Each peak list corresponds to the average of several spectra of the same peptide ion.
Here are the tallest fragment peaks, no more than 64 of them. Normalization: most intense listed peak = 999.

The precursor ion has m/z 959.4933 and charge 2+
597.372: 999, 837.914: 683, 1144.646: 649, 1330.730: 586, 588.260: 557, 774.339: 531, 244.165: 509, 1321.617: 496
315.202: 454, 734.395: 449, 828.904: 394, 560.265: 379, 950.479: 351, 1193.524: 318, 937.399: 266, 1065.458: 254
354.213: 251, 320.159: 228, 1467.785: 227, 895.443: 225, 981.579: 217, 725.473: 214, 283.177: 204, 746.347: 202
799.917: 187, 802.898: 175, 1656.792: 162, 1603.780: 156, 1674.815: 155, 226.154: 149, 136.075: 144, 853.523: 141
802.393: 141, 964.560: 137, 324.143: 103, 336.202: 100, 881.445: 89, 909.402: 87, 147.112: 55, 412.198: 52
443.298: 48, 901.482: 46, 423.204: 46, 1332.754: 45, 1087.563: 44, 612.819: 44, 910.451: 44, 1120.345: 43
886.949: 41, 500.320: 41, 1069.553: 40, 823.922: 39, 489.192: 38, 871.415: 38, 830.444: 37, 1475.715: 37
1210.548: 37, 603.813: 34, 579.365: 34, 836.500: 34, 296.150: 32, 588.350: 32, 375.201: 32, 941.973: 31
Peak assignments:
147.112	y1 +K
244.165	y2 +P
315.202	y3 +A
443.298	y4 +K
500.320	y5 +G
597.372	y6 +P
725.473	y7 +K
853.523	y8 +Q
981.579	y9 +Q
1144.646	y10 +Y
1330.730	y11 +W
1467.785	y12 +H
734.395	y12^2
799.917	y13^2 +M
881.445	y14^2 +Y
320.159	b3 +VGY
588.260	b5 +MH
774.339	b6 +W
937.399	b7 +Y
1065.458	b8 +Q
1193.524	b9 +Q
1321.617	b10 +K
1603.780	b13 +PGK
802.393	b13^2
1674.815	b14 +A
837.914	b14^2
226.154	y2-H2O
836.500	y8-NH3
964.560	y9-NH3
1656.792	b14-H2O
828.904	b14-H2O^2
560.265	a5
746.347	a6
909.402	a7
950.479	precursor-H2O^2
283.177	internal-KPG
296.150	internal-HW-CO
324.143	internal-HW
354.213	internal-QKP
489.192	internal-GYMH
136.075	Imm-Y
802.898	b13^2 iso1
Best hit: VGYMHWYQQKPGKAPK (high)
PTMs: none | Formula: C90H132N24O21S | Theoretical neutral mass: 1916.9720 Da | Share of listed intensity explained: 91% | Bonds covered: 14 of 15

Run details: Peptides were fragmented with HCD.